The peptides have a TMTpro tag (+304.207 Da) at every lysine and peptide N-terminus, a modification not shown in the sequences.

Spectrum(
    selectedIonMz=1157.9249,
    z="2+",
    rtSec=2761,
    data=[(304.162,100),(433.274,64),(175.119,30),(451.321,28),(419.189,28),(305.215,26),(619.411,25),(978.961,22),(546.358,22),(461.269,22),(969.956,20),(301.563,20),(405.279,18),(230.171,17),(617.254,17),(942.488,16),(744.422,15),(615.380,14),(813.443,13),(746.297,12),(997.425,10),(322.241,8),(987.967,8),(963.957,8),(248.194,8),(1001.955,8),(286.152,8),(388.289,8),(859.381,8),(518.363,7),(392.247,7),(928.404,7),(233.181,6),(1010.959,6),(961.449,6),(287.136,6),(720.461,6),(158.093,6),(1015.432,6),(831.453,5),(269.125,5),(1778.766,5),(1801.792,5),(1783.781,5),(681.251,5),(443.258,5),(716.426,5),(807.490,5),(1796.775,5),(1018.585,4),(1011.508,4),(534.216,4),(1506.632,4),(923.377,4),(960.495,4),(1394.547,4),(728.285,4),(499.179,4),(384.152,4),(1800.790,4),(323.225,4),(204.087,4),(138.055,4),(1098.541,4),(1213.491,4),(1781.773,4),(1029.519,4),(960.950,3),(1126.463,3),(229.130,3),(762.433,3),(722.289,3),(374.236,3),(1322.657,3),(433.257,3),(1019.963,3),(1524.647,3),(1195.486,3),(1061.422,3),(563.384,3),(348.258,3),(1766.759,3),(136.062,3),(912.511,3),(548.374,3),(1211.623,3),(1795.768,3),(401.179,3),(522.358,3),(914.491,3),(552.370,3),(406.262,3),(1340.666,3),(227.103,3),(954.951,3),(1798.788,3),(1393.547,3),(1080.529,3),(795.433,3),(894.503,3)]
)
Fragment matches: 175.119: y(1) +R, 304.162: y(2) +E, 419.189: y(3) +D, 534.216: y(4) +D, 681.251: y(5) +M[Oxidation], 923.377: y(7) +LE, 433.274: b(1) +Q, 546.358: b(2) +L, 762.433: b(4) +SE, 158.093: y(1)-NH3, 286.152: y(2)-H2O, 287.136: y(2)-NH3, 401.179: y(3)-H2O, 617.254: y(5)-CH4SO, 746.297: y(6)-CH4SO, 859.381: y(7)-CH4SO, 615.380: b(3)-H2O, 744.422: b(4)-H2O, 831.453: b(5)-H3PO4, 960.495: b(6)-H3PO4, 405.279: a(1), 518.363: a(2), 305.215: whole tag
Match: QLSES[Phospho]ES[Phospho]S[Phospho]LEM[Oxidation]DDER
Posterior probability: 0.70
Could also be: QLS[Phospho]ESES[Phospho]S[Phospho]LEM[Oxidation]DDER [0.30]
From protein: Coiled-coil domain-containing protein 6 (Ccdc6, D3YZP9)
Residues: 314-328
Protein's organism: Mus musculus
Neutral mass: 2313.835 Da

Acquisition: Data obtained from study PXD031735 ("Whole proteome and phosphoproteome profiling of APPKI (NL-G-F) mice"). Sample: Mus musculus. Conditions of this sample: material: brain. The peptides result from digestion with trypsin. MS instrument: Q Exactive HF | fragmentation: HCD.